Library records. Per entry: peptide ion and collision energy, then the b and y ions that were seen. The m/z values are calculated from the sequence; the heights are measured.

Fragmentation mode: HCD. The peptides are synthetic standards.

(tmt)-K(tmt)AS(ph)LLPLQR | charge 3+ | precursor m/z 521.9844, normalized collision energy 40
175.119 100 y1
257.161 8 y4^2
294.218 40 b1^2
303.178 9 y2
329.736 25 b2^2
413.235 6 b3^2
416.262 4 y3
513.314 90 y4
526.320 22 b5^2
626.398 22 y5
739.482 20 y6

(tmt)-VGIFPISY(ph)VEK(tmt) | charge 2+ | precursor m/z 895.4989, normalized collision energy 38
329.239 43 b1
376.276 58 y1
386.260 75 b2
499.344 100 b3
505.318 30 y2
572.796 7 y7^2
604.387 17 y3
646.413 79 b4
743.465 5 b5
847.416 7 y4
856.549 13 b6
934.448 22 y5
943.581 6 b7
1047.532 6 y6
1144.585 47 y7
1186.611 2 b8
1285.679 3 b9
1291.654 14 y8
1404.738 2 y9
1414.722 4 b10
1461.759 9 y10

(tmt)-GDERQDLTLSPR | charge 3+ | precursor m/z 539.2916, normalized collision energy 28
175.119 3 y1
272.172 2 y2
344.185 7 b4^2
359.204 3 y3
401.227 3 y7^2
402.219 62 b2
408.214 2 b5^2
465.728 37 b6^2
472.288 3 y4
522.270 3 b7^2
531.261 3 b3
543.307 8 y9^2
572.793 3 b8^2
573.336 6 y5
607.828 100 y10^2
629.335 3 b9^2
672.852 8 b10^2
686.420 10 y6
801.446 1 y7
929.505 1 y8

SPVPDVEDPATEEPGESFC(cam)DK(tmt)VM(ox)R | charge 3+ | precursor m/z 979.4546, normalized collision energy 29
175.119 6 y1
185.092 57 b2
284.160 31 b3
389.744 6 y4^2
496.240 3 b5
595.309 5 b6
644.323 3 y8^2
778.481 10 y4
785.881 29 y11^2
839.378 7 b8
850.403 9 y12^2
914.924 6 y13^2
965.448 10 y14^2
1000.966 5 y15^2
1049.493 100 y16^2
1107.006 15 y17^2
1108.516 3 b11
1171.528 12 y18^2
1221.062 7 y19^2
1237.558 2 b12
1278.575 4 y20^2
1287.639 4 y8
1327.102 35 y21^2
1366.601 2 b13
1376.636 2 y22^2
1570.755 13 y11
1699.798 2 y12

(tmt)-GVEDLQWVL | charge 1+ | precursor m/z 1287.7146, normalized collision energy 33
287.192 8 b1
386.260 12 b2
515.303 17 b3
630.330 97 b4
743.414 39 b5
871.472 100 b6
1057.552 55 b7
1156.620 35 b8

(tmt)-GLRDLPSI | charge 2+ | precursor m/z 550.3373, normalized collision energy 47
132.102 6 y1
219.134 18 y2
287.192 12 b1
316.187 18 y3
336.206 100 b4^2
392.748 4 b5^2
400.276 18 b2
441.274 6 b6^2
484.790 6 b7^2
556.377 4 b3
671.404 9 b4
784.488 3 b5